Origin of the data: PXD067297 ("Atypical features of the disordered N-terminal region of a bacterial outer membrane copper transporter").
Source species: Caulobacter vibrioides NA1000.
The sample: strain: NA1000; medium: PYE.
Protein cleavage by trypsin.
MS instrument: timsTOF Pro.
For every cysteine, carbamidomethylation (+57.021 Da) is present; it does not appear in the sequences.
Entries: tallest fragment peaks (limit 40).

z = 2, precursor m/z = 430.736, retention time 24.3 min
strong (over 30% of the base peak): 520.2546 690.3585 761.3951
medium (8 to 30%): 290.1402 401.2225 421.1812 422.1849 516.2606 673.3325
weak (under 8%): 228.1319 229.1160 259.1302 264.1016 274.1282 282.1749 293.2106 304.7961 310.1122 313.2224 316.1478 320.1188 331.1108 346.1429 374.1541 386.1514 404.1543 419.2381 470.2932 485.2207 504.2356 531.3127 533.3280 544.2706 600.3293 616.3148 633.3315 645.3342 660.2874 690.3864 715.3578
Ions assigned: b3+ 228.1319 | y2+ 290.1402 | y3-NH3+ 404.1543 | y3+ 421.1812 | y4+ 520.2546 | y5-NH3+ 616.3148 | y5+ 633.3315 | y6-NH3+ 673.3325 | y6+ 690.3585 | y7+ 761.3951
Best hit: VAGIVMDR (99%)
Elemental formula: C36H65N11O11S
Matched intensity: 65%
From protein: Large ribosomal subunit protein bL20 (rplT, B8H308)
Stretches of unproven order: D7-R8